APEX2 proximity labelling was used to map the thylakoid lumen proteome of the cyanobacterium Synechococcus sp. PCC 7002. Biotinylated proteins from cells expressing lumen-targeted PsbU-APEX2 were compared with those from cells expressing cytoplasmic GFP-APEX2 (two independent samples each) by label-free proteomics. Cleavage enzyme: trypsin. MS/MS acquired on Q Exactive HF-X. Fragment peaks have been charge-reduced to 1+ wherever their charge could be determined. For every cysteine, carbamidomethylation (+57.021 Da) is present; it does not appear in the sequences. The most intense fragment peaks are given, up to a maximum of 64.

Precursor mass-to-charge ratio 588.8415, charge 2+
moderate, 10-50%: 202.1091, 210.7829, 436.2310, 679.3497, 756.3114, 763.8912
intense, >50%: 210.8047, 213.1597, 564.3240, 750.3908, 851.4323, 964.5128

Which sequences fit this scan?
LVITADGGFRK [99%]

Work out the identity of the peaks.
964.5128  y9
851.4323  y8
213.1597  b2
750.3908  y7
564.3240  y5
679.3497  y6